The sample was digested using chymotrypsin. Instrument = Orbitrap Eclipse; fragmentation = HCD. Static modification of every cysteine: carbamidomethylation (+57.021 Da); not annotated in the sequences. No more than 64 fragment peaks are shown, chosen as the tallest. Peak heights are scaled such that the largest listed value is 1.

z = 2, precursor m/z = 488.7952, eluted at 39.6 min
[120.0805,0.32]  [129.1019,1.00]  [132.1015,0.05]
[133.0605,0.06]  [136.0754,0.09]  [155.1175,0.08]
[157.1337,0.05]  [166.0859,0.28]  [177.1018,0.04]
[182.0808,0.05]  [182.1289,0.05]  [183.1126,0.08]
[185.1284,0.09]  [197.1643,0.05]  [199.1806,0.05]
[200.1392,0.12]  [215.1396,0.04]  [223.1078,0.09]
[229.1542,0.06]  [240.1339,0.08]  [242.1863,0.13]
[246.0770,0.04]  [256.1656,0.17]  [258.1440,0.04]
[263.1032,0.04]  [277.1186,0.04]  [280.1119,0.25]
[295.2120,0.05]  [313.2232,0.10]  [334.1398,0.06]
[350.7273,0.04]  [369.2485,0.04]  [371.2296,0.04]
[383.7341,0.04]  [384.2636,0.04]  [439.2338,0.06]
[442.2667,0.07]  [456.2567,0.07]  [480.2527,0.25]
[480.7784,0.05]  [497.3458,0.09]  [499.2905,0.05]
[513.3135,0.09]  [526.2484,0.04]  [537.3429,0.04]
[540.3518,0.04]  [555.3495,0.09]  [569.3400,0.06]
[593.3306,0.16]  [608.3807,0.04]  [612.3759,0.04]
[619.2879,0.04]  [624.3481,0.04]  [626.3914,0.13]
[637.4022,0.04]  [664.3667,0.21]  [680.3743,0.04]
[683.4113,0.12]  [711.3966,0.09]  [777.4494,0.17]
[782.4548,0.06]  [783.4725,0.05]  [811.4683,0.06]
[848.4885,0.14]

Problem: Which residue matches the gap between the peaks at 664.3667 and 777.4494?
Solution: The gap is 113.0827, which matches leucine or isoleucine (L/I), residue mass 113.0841.

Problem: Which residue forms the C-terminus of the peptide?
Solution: The residue is phenylalanine (F).

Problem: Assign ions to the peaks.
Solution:
| m/z | ion |
|---|---|
| 166.0859 | y1 +F |
| 223.1078 | y2 +G |
| 593.3306 | y5 +LKE |
| 664.3667 | y6 +A |
| 777.4494 | y7 +I |
| 848.4885 | y8 +A |
| 200.1392 | b2 +KA |
| 313.2232 | b3 +I |
| 384.2636 | b4 +A |
| 497.3458 | b5 +L |
| 334.1398 | y3-H2O |
| 182.1289 | b2-H2O |
| 183.1126 | b2-NH3 |
| 295.2120 | b3-H2O |
| 256.1656 | AIA internal |
| 369.2485 | AIAL internal |
| 371.2296 | LKE internal |
| 442.2667 | ALKE internal |
| 120.0805 | F immonium |

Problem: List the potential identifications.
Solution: KAIALKEGF, high, 99%

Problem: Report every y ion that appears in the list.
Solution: y1, y2, y5, y6, y7 and y8.

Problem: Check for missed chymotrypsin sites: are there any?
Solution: Cleavage was missed after L5, for a total of 1.

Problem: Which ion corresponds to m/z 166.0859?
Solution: The ion y1 accounts for m/z 166.0859: the last residue (F), charge 1+.